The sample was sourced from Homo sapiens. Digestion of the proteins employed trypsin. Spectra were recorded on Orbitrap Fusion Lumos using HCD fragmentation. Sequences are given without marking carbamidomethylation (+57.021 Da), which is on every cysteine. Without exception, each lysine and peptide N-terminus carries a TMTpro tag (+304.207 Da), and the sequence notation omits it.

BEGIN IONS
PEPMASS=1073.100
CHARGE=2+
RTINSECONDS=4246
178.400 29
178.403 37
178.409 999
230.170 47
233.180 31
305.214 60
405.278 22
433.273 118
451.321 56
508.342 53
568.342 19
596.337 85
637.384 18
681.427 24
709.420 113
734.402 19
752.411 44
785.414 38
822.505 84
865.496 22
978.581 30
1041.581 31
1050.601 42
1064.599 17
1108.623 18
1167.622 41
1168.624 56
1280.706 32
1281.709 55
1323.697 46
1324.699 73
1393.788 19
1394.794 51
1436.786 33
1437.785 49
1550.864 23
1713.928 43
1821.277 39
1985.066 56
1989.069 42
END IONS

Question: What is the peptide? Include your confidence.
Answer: QYIISEELIS(fo)EGK
Certainty: 90%

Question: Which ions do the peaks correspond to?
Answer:
ion	m/z
cleaved tag	305.214
a1	405.278
b1	433.273
y1	451.321
y2	508.342
a2	568.342
b2	596.337
y3	637.384
a3	681.427
b3	709.420
y4-H2O	734.402
y4	752.411
b4	822.505
y5	865.496
y6	978.581
b7	1167.622
b7 isotope	1168.624
b8	1280.706
y9	1323.697
y9 isotope	1324.699
b9	1393.788
y10	1436.786
y10 isotope	1437.785

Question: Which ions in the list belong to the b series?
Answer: b1, b2, b3, b4, b7, b8 and b9.

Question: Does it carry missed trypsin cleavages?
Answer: No, none.

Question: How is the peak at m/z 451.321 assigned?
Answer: m/z 451.321 corresponds to y1, i.e. the last residue (K), charge 1+.